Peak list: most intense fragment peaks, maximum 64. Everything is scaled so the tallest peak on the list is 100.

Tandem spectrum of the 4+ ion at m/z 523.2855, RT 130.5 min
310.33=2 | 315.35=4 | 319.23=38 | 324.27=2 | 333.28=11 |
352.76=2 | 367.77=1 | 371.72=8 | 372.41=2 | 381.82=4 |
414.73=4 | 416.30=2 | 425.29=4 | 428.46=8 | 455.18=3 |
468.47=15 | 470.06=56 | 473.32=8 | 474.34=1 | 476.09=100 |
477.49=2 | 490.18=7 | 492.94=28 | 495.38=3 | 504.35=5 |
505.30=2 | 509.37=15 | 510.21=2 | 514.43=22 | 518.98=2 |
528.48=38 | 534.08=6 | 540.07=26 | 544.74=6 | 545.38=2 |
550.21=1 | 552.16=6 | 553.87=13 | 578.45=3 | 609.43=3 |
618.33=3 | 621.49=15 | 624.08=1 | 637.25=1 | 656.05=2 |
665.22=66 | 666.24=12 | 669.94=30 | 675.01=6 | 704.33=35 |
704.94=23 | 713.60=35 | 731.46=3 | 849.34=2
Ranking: {"DSHDPLPSWAELLRPK[TMT6plex]": "99%"}
Chemical formula: C92[13C]4H149N24[15N]O27 | Calculated monoisotopic mass: 2089.1159 Da | Precursor error: -1.4 ppm | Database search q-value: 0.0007 | Precursor neutral mass: 2089.113 Da
What each peak is: 476.09 y10^3, 665.22 b6 or y9^2, 528.48 y7^2, 713.60 y10^2, 492.94 y6^2, 540.07 b14^3 or y12-H2O^3, 509.37 b9-H2O^2, 621.49 y8^2, 553.87 b10^2, 333.28 b6^2, 428.46 y5^2, 371.72 y4^2, 473.32 y2, 675.01 b12^2, 552.16 b5, 315.35 y3^2, 425.29 b8^2, 381.82 b7^2, 455.18 b4, 731.46 b13^2, 618.33 b11^2, 474.34 y2 isotope

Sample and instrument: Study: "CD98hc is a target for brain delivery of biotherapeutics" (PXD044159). The sample analysed here came from Homo sapiens. Proteins were subjected to digestion with trypsin. Note that the data were acquired on Orbitrap Fusion with CID fragmentation. Fragments were measured at unit resolution, so match them within 0.5 m/z.